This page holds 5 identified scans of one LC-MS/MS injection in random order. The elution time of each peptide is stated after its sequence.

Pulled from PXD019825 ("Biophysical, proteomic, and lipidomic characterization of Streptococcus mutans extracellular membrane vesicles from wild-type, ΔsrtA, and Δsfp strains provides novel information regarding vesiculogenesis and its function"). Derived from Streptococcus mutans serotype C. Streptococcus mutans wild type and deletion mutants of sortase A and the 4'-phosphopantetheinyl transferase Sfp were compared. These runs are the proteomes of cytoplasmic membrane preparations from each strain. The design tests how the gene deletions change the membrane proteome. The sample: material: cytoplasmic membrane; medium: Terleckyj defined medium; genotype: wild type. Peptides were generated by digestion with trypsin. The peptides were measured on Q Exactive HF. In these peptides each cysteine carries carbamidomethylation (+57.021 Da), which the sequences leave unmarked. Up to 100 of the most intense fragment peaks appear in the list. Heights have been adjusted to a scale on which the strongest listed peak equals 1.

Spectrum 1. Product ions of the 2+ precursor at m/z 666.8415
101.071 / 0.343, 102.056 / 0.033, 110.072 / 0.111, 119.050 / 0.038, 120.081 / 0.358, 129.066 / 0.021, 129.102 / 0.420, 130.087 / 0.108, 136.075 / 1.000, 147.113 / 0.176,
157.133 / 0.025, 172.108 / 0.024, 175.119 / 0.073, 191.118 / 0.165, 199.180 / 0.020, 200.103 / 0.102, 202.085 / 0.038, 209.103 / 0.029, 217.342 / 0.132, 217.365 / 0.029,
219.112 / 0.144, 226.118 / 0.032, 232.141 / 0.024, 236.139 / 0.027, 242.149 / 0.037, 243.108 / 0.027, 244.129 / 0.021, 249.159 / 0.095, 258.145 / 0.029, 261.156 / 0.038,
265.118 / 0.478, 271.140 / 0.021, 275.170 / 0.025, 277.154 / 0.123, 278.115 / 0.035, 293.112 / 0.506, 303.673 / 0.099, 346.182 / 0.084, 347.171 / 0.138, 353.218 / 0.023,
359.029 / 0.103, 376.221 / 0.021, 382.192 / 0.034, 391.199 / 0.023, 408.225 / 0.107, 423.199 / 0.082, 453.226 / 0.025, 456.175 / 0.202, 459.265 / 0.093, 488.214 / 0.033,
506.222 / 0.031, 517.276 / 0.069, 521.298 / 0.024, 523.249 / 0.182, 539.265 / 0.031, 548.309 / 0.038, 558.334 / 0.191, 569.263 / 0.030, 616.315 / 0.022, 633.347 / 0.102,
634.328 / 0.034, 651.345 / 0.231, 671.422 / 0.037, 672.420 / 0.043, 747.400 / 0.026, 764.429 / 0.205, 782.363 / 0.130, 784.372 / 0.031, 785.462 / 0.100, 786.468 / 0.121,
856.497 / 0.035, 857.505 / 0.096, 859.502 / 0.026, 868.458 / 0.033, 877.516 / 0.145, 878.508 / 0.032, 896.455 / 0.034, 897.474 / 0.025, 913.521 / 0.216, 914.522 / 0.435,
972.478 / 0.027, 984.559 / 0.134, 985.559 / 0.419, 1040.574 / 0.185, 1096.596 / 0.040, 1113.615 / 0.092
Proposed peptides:
1) YEYLIKDFNK: 0.90
Assigned peaks: imm(Y) at 136.075 | b2 at 293.112 | a2 at 265.118 | y1-18 at 129.102 | imm(F) at 120.081 | y5 at 651.345 | y6 at 764.429 | b3 at 456.175 | y8 at 1040.574 | y4 at 523.249 | y1 at 147.113 | y7 at 877.516 | internal-YL at 277.154 | y1-17 at 130.087 | y3 at 408.225 | internal-YL-28 at 249.159 | y2 at 261.156 | imm(E) at 102.056 | y4-17 at 506.222 | b4 at 569.263 | y6-17 at 747.400 | y7-18 at 859.502 | y3-17 at 391.199 | y2-17 at 244.129
Another precursor seems to contribute: FAQAGANIVLNGR, 2+, precursor 665.87. Ions: y1 at 175.119 | b2 at 219.112 | y2 at 232.141 | y3 at 346.182 | b3 at 347.171 | y4 at 459.265 | y5 at 558.334 | y6 at 671.422 | y7 at 785.462 | y8 at 856.497 | y9 at 913.521 | y10 at 984.559
RT: 50.9 min

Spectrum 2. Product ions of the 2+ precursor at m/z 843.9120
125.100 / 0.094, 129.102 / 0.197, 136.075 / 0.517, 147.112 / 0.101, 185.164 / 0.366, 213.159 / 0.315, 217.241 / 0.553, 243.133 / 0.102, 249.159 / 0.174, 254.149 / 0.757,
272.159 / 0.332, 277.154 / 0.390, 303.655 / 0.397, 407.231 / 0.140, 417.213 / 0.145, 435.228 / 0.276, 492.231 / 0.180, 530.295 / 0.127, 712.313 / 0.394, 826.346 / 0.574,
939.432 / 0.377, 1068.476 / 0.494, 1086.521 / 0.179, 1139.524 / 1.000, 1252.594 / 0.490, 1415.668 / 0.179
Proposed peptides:
1) ASIYLAEINGYDTEK: 0.99
Assigned peaks: y10 at 1139.524 | b3-18 at 254.149 | y7 at 826.346 | imm(Y) at 136.075 | y9 at 1068.476 | y11 at 1252.594 | y6 at 712.313 | internal-IY at 277.154 | y8 at 939.432 | b3 at 272.159 | b4 at 435.228 | y1-18 at 129.102 | y4 at 492.231 | y12 at 1415.668 | internal-IY-28 at 249.159 | b4-18 at 417.213 | b5-18 at 530.295 | internal-EI at 243.133 | y1 at 147.112
RT: 73.1 min

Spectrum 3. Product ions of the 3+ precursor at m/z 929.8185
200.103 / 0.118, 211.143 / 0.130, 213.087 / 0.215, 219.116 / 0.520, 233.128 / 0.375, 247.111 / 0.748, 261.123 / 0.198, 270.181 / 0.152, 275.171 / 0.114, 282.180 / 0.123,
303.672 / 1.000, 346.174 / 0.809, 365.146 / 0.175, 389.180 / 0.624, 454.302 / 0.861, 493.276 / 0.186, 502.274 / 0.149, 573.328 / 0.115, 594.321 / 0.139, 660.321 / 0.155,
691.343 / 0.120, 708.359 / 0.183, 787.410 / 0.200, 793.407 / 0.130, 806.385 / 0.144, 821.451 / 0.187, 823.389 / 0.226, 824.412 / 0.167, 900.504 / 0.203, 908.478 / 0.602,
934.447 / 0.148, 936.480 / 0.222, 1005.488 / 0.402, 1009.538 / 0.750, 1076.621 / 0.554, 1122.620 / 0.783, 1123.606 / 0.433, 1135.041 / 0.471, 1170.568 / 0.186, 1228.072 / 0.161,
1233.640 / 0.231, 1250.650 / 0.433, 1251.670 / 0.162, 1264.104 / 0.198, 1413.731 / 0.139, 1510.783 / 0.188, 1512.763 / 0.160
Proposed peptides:
1) M[+15.9949]VVISNYLINNPYQLTSLNTFAQK: 0.99
Assigned peaks: b3 at 346.174 | y10 at 1122.620 | y9 at 1009.538 | b2 at 247.111 | internal-PYQ at 389.180 | y8 at 908.478 | a2 at 219.116 | y11 at 1250.650 | internal-PY-28 at 233.128 | y11-17 at 1233.640 | b7 at 823.389 | b8 at 936.480 | internal-PY at 261.123 | y13 at 1510.783 | y7 at 821.451 | y4 at 493.276 | y6 at 708.359 | internal-SNY at 365.146 | b7-17 at 806.385 | y12 at 1413.731 | y5 at 594.321 | b3-64 at 282.180 | y6-17 at 691.343 | internal-AQ at 200.103 | y2 at 275.171
RT: 116.2 min

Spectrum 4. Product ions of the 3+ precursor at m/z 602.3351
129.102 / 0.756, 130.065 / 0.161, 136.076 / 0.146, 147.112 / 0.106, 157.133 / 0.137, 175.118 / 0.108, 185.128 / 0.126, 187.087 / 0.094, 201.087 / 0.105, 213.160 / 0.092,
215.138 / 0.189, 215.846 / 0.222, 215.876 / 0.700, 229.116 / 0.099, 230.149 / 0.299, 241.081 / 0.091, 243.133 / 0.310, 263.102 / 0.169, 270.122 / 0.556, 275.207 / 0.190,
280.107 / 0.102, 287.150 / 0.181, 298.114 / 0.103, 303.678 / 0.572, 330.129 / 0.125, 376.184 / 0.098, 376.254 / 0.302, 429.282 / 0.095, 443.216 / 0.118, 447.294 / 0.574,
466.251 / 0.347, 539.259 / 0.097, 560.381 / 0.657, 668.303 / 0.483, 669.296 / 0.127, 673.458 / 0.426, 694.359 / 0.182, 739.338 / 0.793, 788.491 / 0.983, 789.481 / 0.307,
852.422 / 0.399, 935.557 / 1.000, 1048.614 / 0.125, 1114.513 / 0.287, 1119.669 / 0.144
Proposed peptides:
1) QWLEEALFDLLATKK: 0.99
Assigned peaks: y8 at 935.557 | y7 at 788.491 | b6-18 at 739.338 | y1-18 at 129.102 | y5 at 560.381 | y4 at 447.294 | b5-18 at 668.303 | y6 at 673.458 | b7-18 at 852.422 | internal-LE at 243.133 | y3 at 376.254 | internal-TK at 230.149 | b9-18 at 1114.513 | y2 at 275.207 | internal-LE-28 at 215.138 | a2 at 287.150 | internal-FD at 263.102 | y10 at 1119.669 | internal-AL-28 at 157.133 | b5-17 at 669.296 | internal-AL at 185.128 | internal-EEA at 330.129 | internal-LEEA at 443.216 | y1 at 147.112 | internal-EA at 201.087 | b2-17 at 298.114 | internal-DL at 229.116 | internal-LFD at 376.184 | b4-18 at 539.259 | y4-18 at 429.282
RT: 128.2 min

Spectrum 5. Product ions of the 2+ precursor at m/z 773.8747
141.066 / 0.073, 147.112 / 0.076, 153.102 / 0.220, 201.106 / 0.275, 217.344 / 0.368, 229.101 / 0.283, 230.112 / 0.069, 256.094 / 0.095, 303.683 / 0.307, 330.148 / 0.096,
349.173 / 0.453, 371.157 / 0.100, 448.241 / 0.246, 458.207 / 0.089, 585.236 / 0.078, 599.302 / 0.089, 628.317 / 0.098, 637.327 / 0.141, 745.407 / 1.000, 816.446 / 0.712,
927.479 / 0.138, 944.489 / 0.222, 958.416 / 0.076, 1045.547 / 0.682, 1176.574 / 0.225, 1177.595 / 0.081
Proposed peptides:
1) ASDPMTQAPSLVSDK: 0.99
Assigned peaks: y7 at 745.407 | y8 at 816.446 | y10 at 1045.547 | y3 at 349.173 | internal-PM at 229.101 | internal-PM-28 at 201.106 | y4 at 448.241 | y11 at 1176.574 | y9 at 944.489 | y12^2 at 637.327 | y9-17 at 927.479 | b4 at 371.157 | y12-18^2 at 628.317 | internal-PMT at 330.148 | b3-18 at 256.094 | internal-PMTQ at 458.207 | internal-PSLVSD at 599.302 | b6-18 at 585.236 | y1 at 147.112 | b2-18 at 141.066 | internal-TQ at 230.112
RT: 53.1 min